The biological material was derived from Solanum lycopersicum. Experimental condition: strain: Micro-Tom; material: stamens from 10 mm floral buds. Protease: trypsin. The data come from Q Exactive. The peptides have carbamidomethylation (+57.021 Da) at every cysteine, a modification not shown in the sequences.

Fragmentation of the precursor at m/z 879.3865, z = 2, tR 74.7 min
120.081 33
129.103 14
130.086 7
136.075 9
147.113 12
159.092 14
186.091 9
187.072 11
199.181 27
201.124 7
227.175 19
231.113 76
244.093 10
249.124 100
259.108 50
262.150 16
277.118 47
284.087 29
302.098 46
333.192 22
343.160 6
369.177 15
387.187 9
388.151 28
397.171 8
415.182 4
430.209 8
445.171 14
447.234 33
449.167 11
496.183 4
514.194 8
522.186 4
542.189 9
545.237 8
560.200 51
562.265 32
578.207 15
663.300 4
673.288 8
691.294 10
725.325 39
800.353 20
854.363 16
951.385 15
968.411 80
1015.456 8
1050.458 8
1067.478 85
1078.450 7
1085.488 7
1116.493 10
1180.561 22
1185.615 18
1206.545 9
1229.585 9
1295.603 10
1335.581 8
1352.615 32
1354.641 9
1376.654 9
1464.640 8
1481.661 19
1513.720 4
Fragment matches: 147.11 y1 | 333.19 y2 | 447.23 y3 | 562.27 y4 | 725.33 y5 | 854.36 y6 | 968.41 y7 | 1067.48 y8 | 1180.56 y9 | 1295.60 y10 | 1352.62 y11 | 1481.66 y12 | 277.12 b2 | 578.21 b5 | 691.29 b6 | 129.10 y1-H2O | 130.09 y1-NH3 | 430.21 y3-NH3 | 545.24 y4-NH3 | 951.39 y7-NH3 | 1050.46 y8-NH3 | 1335.58 y11-NH3 | 1464.64 y12-NH3 | 259.11 b2-H2O | 388.15 b3-H2O | 445.17 b4-H2O | 560.20 b5-H2O | 673.29 b6-H2O | 249.12 a2 | 663.30 a6 | 187.07 int. EG | 244.09 int. NE | 284.09 int. EGD-H2O | 302.10 int. EGD | 343.16 int. VNE | 415.18 int. EGDI | 449.17 int. FEGD | 522.19 int. NEYD | 120.08 F immonium | 136.08 Y immonium | 159.09 W immonium
Best match: EFEGDIVNEYDNWK (confident)
Modifications: none | Chemical formula: C79H108N18O28 | Mass error: +0.2 ppm | Share of listed intensity explained: 76% | Cleavages seen: 12 of 13 | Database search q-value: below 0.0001 | Precursor neutral mass: 1756.758 Da
Further peaks fit a co-eluting peptide: IIIESNNNPEHFLTTNPYYDSR (3+), giving 227.18 b2 | 262.15 y2 | 800.35 y6 | 1116.49 y9 | 1229.59 y10 | 1376.65 y11